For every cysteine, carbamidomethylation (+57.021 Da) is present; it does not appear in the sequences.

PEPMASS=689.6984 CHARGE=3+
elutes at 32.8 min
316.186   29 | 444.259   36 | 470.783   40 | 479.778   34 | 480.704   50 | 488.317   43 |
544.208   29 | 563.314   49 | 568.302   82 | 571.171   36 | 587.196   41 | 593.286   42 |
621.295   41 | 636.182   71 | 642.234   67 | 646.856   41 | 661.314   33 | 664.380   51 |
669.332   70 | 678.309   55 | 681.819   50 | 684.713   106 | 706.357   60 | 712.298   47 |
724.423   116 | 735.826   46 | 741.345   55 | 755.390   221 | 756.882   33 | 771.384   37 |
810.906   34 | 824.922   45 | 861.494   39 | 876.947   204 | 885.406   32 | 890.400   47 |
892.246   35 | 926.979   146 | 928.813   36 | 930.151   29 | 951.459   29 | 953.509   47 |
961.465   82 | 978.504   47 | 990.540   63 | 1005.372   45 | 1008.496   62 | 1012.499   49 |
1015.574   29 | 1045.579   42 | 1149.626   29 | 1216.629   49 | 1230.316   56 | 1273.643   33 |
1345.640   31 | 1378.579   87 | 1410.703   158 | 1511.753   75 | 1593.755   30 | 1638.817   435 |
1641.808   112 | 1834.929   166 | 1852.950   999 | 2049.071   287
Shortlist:
1. TITIEVFDSAEHHVDLLK | very strong, 99%
Molecular formula: C93H147N23O30 | Precursor error: +2.4 ppm | Share of listed intensity explained: 42% | Backbone bonds with an ion: 7 of 17 | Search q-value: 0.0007
Peak identities:
316.186   29 "b3" | 444.259   36 "unassigned" | 470.783   40 "unassigned" | 479.778   34 "unassigned" | 480.704   50 "unassigned" | 488.317   43 "unassigned" |
544.208   29 "unassigned" | 563.314   49 "unassigned" | 568.302   82 "unassigned" | 571.171   36 "unassigned" | 587.196   41 "unassigned" | 593.286   42 "unassigned" |
621.295   41 "unassigned" | 636.182   71 "unassigned" | 642.234   67 "unassigned" | 646.856   41 "unassigned" | 661.314   33 "unassigned" | 664.380   51 "unassigned" |
669.332   70 "unassigned" | 678.309   55 "unassigned" | 681.819   50 "unassigned" | 684.713   106 "unassigned" | 706.357   60 "unassigned" | 712.298   47 "unassigned" |
724.423   116 "unassigned" | 735.826   46 "unassigned" | 741.345   55 "unassigned" | 755.390   221 "y13²⁺" | 756.882   33 "unassigned" | 771.384   37 "unassigned" |
810.906   34 "y14-H2O²⁺" | 824.922   45 "unassigned" | 861.494   39 "y7" | 876.947   204 "unassigned" | 885.406   32 "unassigned" | 890.400   47 "unassigned" |
892.246   35 "unassigned" | 926.979   146 "y16²⁺" | 928.813   36 "unassigned" | 930.151   29 "unassigned" | 951.459   29 "unassigned" | 953.509   47 "unassigned" |
961.465   82 "unassigned" | 978.504   47 "unassigned" | 990.540   63 "y8" | 1005.372   45 "unassigned" | 1008.496   62 "unassigned" | 1012.499   49 "unassigned" |
1015.574   29 "unassigned" | 1045.579   42 "unassigned" | 1149.626   29 "unassigned" | 1216.629   49 "unassigned" | 1230.316   56 "unassigned" | 1273.643   33 "unassigned" |
1345.640   31 "unassigned" | 1378.579   87 "unassigned" | 1410.703   158 "y12" | 1511.753   75 "unassigned" | 1593.755   30 "unassigned" | 1638.817   435 "y14" |
1641.808   112 "unassigned" | 1834.929   166 "y16-H2O" | 1852.950   999 "y16" | 2049.071   287 "unassigned"

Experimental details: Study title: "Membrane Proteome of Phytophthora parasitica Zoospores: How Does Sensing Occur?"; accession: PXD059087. The sample was taken from Phytophthora nicotianae. The sample: material: zoospore cell body membrane fraction; time: zoospore stage; medium: V8 liquid medium, then 2% water agar for 7 days, zoospores released in water; extract: membrane-enriched (Mem-PER), SDS-PAGE gel band in-gel tryptic digest. The proteins had been digested by trypsin. Which instrument? timsTOF Pro.